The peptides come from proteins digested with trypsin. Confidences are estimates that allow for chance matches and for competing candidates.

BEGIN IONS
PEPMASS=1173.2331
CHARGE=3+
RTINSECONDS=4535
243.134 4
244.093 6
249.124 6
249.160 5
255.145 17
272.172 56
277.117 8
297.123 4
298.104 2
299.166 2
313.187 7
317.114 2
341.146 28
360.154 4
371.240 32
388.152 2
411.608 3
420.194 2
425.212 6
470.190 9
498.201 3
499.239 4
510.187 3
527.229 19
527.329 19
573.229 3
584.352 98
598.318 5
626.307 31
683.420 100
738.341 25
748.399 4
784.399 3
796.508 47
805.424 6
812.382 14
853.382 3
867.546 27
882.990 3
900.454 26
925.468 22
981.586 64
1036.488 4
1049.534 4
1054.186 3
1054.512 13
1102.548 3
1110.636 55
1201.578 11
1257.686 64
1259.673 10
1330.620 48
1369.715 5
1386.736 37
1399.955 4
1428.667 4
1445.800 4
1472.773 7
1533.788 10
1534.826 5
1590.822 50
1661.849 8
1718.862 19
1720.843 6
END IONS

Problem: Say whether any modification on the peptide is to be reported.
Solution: None to report.

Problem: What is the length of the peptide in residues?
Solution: Peptide length = 32 residues.

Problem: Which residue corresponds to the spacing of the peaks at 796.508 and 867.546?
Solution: Taking the difference yields 71.038, in agreement with alanine (A), residue mass 71.037.

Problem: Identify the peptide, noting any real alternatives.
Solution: GQFGHVWIEFEPNEEGAGFEFENAIVGGVVPR
Match confidence: 0.99
Other possibilities: none close

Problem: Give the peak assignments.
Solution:
int(IE): 243.134
int(NE): 244.093
int(EF-CO): 249.124
y2-NH3: 255.145
y2: 272.172
int(EF): 277.117
int(VGGV): 313.187
int(EPN): 341.146
y3: 371.240
int(EPNE): 470.190
a5: 499.239
b5: 527.229
y5: 527.329
y6: 584.352
b6: 626.307
y7: 683.420
y8: 796.508
b7: 812.382
y9: 867.546
b8: 925.468
y10: 981.586
b9-H2O: 1036.488
b9: 1054.512
y11: 1110.636
b10: 1201.578
y12: 1257.686
b11: 1330.620
y13-NH3: 1369.715
y13: 1386.736
y14: 1533.788
y15: 1590.822
y16: 1661.849
y17: 1718.862

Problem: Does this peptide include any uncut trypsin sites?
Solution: Missed sites: 0.

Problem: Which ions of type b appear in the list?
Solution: b5, b6, b7, b8, b9, b10 and b11.

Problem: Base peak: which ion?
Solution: Peak at m/z 683.420, assigned y7: the last 7 residues (VGGVVPR), charge 1+.